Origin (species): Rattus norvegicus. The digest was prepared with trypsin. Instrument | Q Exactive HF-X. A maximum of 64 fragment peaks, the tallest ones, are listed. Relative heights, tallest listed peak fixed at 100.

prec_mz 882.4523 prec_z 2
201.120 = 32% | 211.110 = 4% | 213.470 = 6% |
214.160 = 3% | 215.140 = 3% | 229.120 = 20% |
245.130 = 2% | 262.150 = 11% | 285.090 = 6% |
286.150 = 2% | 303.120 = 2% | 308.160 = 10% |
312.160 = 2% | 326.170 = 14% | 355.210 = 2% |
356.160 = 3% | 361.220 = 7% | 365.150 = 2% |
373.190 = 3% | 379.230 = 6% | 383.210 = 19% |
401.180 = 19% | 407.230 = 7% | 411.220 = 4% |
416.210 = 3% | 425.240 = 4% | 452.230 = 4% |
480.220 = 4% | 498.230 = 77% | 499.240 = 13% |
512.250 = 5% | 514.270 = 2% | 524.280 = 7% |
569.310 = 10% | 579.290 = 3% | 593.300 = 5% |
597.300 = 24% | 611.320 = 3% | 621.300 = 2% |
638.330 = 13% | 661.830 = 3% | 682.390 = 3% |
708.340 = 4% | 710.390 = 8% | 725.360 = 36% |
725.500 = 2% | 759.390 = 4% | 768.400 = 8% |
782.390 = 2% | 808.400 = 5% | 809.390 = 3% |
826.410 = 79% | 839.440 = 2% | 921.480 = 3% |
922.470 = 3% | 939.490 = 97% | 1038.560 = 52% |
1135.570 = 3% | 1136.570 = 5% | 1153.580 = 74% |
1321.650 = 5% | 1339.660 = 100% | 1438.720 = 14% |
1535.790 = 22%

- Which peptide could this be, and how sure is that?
  EVPVWDVLTSNYVSR
Assignment confidence: very high

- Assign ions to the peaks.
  {"201.120": "a2+", "211.110": "b2-H2O+", "215.140": "int. LT", "229.120": "b2+", "262.150": "y2+", "308.160": "b3-H2O+", "326.170": "b3+", "361.220": "y3+", "383.210": "int. PVW", "401.180": "int. VWD", "407.230": "b4-H2O+", "425.240": "b4+", "514.270": "int. WDVL", "524.280": "y4+", "593.300": "b5-H2O+", "597.300": "int. PVWDV", "611.320": "b5+", "621.300": "y5-NH3+", "638.330": "y5+", "661.830": "y11-NH3++", "708.340": "b6-H2O+", "710.390": "int. PVWDVL", "725.360": "y6+", "759.390": "y13-H2O++", "768.400": "y13++", "808.400": "y7-H2O+", "809.390": "y7-NH3+", "826.410": "y7+", "921.480": "y8-H2O+", "922.470": "y8-NH3+", "939.490": "y8+", "1038.560": "y9+", "1135.570": "y10-H2O+", "1136.570": "y10-NH3+", "1153.580": "y10+", "1321.650": "y11-H2O+", "1339.660": "y11+", "1438.720": "y12+", "1535.790": "y13+"}

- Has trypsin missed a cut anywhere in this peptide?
  None present.

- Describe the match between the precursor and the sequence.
  The calculated value is m/z 882.4518, and the resulting error is +0.6 ppm.